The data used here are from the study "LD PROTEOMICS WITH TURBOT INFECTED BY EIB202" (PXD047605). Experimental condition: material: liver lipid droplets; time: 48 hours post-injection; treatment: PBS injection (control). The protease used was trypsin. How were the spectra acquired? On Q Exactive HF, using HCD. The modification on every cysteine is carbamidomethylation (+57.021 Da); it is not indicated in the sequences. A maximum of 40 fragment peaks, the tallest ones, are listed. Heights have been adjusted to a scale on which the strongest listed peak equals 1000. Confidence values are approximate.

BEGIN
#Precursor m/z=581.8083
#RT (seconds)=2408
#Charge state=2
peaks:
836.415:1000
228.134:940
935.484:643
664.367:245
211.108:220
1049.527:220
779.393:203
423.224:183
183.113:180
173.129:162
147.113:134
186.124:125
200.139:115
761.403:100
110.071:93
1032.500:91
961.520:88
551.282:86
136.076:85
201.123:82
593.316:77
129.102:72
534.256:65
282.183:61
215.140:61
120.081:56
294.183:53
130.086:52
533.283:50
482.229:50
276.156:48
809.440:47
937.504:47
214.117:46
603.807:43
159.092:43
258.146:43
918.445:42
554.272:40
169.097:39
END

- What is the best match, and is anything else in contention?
  LNVGDLQFEK
Confidence: very high
Lower-ranked matches: nothing close

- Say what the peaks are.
  120.081 is immonium F, 129.102 is y1-H2O, 130.086 is y1-NH3, 147.113 is y1, 186.124 is internal NV-CO, 200.139 is a2, 211.108 is b2-NH3, 214.117 is internal NV, 228.134 is b2, 258.146 is y2-H2O, 276.156 is y2, 423.224 is y3, 482.229 is b5-NH3, 534.256 is y4-NH3, 551.282 is y4, 664.367 is y5, 779.393 is y6, 836.415 is y7, 935.484 is y8, 1032.500 is y9-NH3, 1049.527 is y9

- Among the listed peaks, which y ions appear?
  y1, y2, y3, y4, y5, y6, y7, y8 and y9.

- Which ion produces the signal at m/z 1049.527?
  mz=1049.527; ion=y9; description=the last 9 residues (NVGDLQFEK), charge 1+

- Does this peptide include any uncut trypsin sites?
  Missed cleavages: none.